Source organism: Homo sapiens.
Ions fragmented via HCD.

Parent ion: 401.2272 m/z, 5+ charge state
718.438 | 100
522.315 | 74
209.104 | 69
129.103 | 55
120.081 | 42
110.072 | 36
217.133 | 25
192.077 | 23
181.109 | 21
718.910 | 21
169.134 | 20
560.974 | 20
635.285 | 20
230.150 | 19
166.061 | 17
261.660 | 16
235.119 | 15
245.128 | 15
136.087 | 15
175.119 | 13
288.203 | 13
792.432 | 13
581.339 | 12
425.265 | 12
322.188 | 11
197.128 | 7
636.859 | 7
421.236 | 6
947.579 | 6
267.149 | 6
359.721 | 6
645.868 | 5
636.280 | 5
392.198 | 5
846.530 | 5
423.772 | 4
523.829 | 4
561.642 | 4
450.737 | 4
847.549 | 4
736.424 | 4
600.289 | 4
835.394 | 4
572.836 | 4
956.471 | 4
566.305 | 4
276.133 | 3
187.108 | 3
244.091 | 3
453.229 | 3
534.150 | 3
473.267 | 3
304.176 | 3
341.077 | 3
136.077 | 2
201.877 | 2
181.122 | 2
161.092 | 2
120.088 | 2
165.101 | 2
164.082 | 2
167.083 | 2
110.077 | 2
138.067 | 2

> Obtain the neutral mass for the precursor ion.
2001.100 Da; that is (m/z − 1.00728) times 5.

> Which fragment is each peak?
175.119 -> y1, 288.203 -> y2, 425.265 -> y3, 522.315 -> y4, 261.660 -> y4++, 718.438 -> y6, 359.721 -> y6++, 846.530 -> y7, 423.772 -> y7++, 947.579 -> y8, 523.829 -> y9++, 581.339 -> y10++, 718.910 -> y12++, 792.432 -> y13++, 560.974 -> y14+++, 322.188 -> b3, 566.305 -> b5, 956.471 -> b8, 572.836 -> y10-NH3++, 636.859 -> y11-NH3++, 304.176 -> b3-H2O, 169.134 -> PV-CO internal, 181.109 -> AH-CO internal, 197.128 -> PV internal, 209.104 -> AH internal, 217.133 -> PF-CO internal, 230.150 -> TK internal, 235.119 -> HP internal, 244.091 -> QD internal, 245.128 -> PF internal, 276.133 -> FQ internal, 392.198 -> PFF internal, 635.285 -> PFFQD internal, 110.072 -> H immonium, 120.081 -> F immonium

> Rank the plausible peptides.
* LAHPFFQDVTKPVPHLR: very high, 99%